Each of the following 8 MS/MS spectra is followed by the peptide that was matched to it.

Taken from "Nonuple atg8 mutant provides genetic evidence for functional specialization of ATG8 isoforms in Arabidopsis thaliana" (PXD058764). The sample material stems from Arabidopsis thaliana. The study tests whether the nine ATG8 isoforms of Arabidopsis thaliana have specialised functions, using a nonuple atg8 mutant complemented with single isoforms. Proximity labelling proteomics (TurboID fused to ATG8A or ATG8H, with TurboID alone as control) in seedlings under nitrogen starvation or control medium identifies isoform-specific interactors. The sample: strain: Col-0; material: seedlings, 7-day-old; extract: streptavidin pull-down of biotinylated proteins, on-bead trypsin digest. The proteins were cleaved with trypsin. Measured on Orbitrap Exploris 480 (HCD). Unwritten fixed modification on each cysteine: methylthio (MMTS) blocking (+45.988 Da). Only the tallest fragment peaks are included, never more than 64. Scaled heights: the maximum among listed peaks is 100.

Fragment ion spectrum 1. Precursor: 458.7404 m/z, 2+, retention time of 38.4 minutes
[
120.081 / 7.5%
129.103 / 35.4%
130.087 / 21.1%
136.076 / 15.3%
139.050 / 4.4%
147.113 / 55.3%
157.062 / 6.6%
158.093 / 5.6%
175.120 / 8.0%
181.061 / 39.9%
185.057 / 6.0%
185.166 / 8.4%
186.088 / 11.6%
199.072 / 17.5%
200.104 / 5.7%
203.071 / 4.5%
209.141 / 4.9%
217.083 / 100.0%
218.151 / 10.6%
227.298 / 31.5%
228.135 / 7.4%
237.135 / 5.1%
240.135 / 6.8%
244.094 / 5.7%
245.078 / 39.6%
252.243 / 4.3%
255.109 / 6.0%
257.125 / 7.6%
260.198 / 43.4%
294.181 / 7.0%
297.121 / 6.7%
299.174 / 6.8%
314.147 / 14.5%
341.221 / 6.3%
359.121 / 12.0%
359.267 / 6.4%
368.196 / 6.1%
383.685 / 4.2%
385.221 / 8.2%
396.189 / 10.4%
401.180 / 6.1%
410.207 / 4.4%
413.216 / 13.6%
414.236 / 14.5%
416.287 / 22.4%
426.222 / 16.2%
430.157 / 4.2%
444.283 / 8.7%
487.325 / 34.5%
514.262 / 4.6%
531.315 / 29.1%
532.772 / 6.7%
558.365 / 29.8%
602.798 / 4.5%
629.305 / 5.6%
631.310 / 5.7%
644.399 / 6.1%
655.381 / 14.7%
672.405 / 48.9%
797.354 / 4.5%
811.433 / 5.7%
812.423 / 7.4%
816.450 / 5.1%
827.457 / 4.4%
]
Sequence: DENAAGVIK
P(correct): 0.99
Annotated peaks:
217.083 → a2
147.113 → y1
672.405 → y7
260.198 → y2
245.078 → b2
129.103 → y1-H2O
487.325 → y5
558.365 → y6
416.287 → y4
130.087 → y1-NH3
655.381 → y7-NH3
314.147 → internal NAAG
359.121 → b3
186.088 → internal NA
257.125 → internal NAA
228.135 → internal AGV
299.174 → internal AAGV
359.267 → y3
341.221 → internal AGVI
244.094 → internal EN
200.104 → internal AAG
158.093 → internal NA-CO
430.157 → b4

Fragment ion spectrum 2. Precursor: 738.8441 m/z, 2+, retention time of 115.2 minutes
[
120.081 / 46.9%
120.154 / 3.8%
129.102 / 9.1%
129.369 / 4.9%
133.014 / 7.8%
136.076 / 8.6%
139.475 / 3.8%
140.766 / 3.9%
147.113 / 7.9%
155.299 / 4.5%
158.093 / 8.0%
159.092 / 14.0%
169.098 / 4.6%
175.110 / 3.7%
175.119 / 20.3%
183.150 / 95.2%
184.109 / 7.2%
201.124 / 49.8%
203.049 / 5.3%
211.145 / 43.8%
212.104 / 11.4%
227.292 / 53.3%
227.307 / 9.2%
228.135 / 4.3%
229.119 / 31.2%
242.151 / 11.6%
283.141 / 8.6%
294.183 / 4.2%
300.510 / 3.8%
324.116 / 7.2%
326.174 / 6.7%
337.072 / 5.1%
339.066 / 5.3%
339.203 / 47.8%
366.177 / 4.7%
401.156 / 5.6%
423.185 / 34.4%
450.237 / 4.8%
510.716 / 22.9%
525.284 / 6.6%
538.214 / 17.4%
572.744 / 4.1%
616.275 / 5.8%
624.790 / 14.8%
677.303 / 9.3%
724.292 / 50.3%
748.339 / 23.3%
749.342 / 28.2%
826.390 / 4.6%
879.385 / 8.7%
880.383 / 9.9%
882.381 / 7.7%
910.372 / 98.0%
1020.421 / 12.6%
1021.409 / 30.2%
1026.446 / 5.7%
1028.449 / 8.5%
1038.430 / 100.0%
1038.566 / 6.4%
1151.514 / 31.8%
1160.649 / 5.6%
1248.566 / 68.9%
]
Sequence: VEPIQWWDVCR
P(correct): 0.99
Annotated peaks:
1038.430 → y7
910.372 → y6
183.150 → internal PI-CO
1248.566 → y9
724.292 → y5
201.124 → a2
339.203 → internal PIQ
211.145 → internal PI
423.185 → y3
1151.514 → y8
229.119 → b2
1021.409 → y7-NH3
510.716 → y7-H2O^2+
175.119 → y1
538.214 → y4
624.790 → y9^2+
159.092 → Imm-W
1020.421 → y7-H2O
242.151 → internal IQ
158.093 → y1-NH3
324.116 → y2
326.174 → b3
525.284 → internal PIQW
616.275 → y9-NH3^2+
826.390 → internal PIQWWD

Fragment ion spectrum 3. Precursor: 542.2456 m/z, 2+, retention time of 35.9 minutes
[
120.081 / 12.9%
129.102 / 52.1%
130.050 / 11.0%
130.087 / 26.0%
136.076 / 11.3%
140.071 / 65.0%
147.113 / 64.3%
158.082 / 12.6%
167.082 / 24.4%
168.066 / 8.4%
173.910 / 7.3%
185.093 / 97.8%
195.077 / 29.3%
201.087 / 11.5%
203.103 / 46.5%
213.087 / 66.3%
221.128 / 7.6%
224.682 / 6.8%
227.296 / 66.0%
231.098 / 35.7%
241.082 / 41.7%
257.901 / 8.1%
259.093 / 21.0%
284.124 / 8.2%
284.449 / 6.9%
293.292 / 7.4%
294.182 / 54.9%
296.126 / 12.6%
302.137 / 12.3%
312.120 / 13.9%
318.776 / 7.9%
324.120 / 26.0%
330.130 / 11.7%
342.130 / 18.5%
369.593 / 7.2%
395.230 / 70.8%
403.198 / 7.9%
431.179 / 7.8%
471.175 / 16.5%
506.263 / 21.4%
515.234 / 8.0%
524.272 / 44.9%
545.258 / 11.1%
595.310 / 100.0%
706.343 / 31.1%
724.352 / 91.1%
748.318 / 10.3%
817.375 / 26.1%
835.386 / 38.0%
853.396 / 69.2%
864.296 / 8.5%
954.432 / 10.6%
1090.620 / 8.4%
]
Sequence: ETEEAETFK
P(correct): 0.99
Annotated peaks:
595.310 → y5
724.352 → y6
395.230 → y3
853.396 → y7
213.087 → b2-H2O
147.113 → y1
294.182 → y2
129.102 → y1-H2O
203.103 → a2
524.272 → y4
241.082 → internal EE-H2O
835.386 → y7-H2O
231.098 → b2
706.343 → y6-H2O
130.087 → y1-NH3
506.263 → y4-H2O
259.093 → internal EE
342.130 → b3-H2O
471.175 → b4-H2O
312.120 → internal EEA-H2O
120.081 → Imm-F
302.137 → internal AET
330.130 → internal EEA
201.087 → internal EA
284.124 → internal AET-H2O
431.179 → internal TEEA

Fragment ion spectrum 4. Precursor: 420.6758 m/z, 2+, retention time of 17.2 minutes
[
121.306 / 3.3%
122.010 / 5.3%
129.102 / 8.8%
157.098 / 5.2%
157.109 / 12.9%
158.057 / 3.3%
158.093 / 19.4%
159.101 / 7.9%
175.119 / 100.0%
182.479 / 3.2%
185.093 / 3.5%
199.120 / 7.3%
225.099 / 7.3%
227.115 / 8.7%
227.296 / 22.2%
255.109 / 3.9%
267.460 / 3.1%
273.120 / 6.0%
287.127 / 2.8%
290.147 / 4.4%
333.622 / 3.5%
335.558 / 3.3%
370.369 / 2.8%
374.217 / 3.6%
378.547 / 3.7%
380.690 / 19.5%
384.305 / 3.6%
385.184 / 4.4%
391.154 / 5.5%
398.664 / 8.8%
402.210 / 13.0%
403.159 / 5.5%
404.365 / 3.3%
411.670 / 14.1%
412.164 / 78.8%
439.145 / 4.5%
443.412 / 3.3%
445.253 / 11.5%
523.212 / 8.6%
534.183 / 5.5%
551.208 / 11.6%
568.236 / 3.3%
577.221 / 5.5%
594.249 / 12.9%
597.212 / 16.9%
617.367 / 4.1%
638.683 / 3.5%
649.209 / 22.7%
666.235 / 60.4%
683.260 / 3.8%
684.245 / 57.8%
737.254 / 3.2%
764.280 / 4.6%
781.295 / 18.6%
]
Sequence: RSGTCDR
P(correct): 0.99
Annotated peaks:
175.119 → y1
412.164 → p-NH3^2+
666.235 → b6
684.245 → y6
649.209 → b6-NH3
158.093 → y1-NH3
597.212 → y5
411.670 → p-H2O^2+
402.210 → b4
157.109 → y1-H2O
551.208 → b5
227.115 → b2-NH3
523.212 → a5
273.120 → y2-NH3
534.183 → b5-NH3
439.145 → y3
290.147 → y2
385.184 → b4-NH3
374.217 → a4
333.622 → b6^2+

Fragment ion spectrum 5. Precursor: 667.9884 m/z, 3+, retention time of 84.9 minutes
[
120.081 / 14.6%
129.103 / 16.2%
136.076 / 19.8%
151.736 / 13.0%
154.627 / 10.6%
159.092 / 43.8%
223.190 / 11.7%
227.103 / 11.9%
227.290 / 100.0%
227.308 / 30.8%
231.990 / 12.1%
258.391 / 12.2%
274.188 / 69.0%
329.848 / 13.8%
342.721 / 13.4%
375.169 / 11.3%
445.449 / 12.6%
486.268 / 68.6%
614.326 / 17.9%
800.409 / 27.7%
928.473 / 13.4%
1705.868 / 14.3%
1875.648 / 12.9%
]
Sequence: LGTPNYMAPEQWQPDVR
P(correct): 0.90
Annotated peaks:
274.188 → y2
486.268 → y4
159.092 → Imm-W
800.409 → y6
136.076 → Imm-Y
614.326 → y5
928.473 → y7
227.103 → internal PE
375.169 → internal PNY

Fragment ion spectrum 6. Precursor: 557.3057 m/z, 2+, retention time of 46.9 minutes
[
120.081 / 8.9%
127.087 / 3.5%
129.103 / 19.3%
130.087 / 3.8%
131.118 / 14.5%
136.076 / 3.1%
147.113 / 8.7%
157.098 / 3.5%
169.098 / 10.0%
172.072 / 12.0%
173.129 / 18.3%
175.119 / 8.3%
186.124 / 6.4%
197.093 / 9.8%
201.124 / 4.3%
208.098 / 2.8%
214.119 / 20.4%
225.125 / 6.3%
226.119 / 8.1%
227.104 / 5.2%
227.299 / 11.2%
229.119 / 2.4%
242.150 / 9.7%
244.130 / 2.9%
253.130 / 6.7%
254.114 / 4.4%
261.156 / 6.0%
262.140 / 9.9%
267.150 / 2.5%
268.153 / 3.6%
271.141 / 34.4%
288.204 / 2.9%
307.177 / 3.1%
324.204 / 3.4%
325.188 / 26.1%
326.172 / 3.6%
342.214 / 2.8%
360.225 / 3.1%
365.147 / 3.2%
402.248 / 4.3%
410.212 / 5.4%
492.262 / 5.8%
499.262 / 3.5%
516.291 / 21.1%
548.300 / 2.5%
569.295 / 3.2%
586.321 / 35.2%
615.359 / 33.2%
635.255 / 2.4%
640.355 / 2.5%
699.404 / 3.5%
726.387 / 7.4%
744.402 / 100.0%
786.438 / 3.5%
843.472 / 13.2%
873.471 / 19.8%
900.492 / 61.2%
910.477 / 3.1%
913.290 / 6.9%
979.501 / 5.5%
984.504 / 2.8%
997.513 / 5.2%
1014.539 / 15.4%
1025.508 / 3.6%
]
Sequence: VNGVEVNNLR
P(correct): 0.99
Annotated peaks:
744.402 → y6
900.492 → y8
271.141 → b3
615.359 → y5
516.291 → y4
214.119 → b2
129.103 → internal GV-CO
1014.539 → y9
843.472 → y7
172.072 → internal NG
197.093 → b2-NH3
175.119 → y1
726.387 → y6-H2O
253.130 → b3-H2O
186.124 → a2
997.513 → y9-NH3
254.114 → b3-NH3
402.248 → y3
201.124 → internal VE-CO
499.262 → y4-NH3
157.098 → internal GV
288.204 → y2
548.300 → p-H2O^2+
229.119 → internal VE

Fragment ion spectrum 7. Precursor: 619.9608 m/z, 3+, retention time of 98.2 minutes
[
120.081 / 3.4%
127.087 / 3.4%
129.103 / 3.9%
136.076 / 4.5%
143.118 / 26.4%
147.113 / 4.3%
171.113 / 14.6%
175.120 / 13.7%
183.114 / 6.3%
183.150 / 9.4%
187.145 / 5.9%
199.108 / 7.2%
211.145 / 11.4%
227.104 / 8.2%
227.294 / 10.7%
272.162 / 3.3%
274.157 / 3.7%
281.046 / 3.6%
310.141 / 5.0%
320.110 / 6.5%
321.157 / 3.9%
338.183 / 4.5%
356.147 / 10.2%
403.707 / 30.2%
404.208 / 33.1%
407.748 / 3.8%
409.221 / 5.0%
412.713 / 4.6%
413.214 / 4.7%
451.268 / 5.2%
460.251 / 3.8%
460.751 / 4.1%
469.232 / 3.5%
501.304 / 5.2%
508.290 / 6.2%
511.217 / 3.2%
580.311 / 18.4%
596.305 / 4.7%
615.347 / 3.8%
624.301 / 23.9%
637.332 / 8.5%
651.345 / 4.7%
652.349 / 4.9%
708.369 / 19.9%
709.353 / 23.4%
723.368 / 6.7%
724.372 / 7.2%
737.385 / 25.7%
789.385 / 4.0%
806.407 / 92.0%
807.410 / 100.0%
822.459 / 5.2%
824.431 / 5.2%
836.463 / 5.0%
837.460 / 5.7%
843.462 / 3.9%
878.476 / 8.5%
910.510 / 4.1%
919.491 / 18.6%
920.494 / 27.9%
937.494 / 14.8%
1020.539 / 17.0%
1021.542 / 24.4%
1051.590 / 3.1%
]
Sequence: AVCMISNNTAVAEVFSR
P(correct): 0.90
Annotated peaks:
143.118 → a2
708.369 → y6
171.113 → b2
175.120 → y1
637.332 → y5
878.476 → y8
320.110 → b3
508.290 → y4
409.221 → y3
120.081 → Imm-F

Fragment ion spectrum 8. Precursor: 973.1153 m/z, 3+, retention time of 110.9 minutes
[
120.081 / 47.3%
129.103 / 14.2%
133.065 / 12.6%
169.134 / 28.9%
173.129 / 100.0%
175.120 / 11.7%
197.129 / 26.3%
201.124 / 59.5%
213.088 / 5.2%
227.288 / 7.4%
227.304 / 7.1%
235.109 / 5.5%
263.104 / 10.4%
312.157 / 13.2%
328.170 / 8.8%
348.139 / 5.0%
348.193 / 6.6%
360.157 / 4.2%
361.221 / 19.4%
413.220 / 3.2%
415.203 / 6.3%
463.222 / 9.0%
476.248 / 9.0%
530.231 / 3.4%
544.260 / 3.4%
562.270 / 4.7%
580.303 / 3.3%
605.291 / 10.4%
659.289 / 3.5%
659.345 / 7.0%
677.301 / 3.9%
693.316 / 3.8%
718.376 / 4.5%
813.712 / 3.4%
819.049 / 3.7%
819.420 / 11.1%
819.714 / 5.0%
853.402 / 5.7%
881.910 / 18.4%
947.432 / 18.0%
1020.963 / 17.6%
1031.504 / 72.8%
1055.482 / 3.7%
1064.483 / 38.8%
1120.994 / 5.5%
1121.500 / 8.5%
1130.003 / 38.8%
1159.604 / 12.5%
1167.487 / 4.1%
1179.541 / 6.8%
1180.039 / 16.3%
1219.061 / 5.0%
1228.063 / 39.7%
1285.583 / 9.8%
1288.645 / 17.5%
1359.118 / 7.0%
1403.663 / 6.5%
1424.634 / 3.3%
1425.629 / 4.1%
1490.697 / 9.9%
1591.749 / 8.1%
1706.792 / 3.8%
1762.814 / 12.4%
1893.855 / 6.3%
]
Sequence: SLFDPVMSFMGNTSDEKPDTLEDSVR
P(correct): 0.99
Annotated peaks:
173.129 → a2
1031.504 → y9
201.124 → b2
120.081 → Imm-F
1228.063 → y22^2+
1130.003 → y20^2+
1064.483 → y19^2+
169.134 → internal PV-CO
197.129 → internal PV
361.221 → y3
881.910 → y16^2+
947.432 → y17^2+
1020.963 → y18^2+
1288.645 → y11
1180.039 → y21^2+ M+1
312.157 → internal DPV
1159.604 → y10
1762.814 → y16
175.120 → y1
819.420 → y7
605.291 → y5
263.104 → internal FD
1490.697 → y13
1285.583 → y23^2+
476.248 → y4
463.222 → b4
328.170 → internal PVM
1121.500 → y20-H2O^2+ M+1
1591.749 → y14
659.345 → b6
1359.118 → y24^2+
1179.541 → y21^2+
348.193 → b3
1403.663 → y12
415.203 → internal PVMS
1893.855 → y17
853.402 → y15^2+
1120.994 → y20-H2O^2+
235.109 → internal SF
213.088 → internal DP
1219.061 → y22-H2O^2+
562.270 → internal PVMSF
718.376 → y6
360.157 → internal FDP
693.316 → internal PVMSFM
1055.482 → y19-H2O^2+
580.303 → y10^2+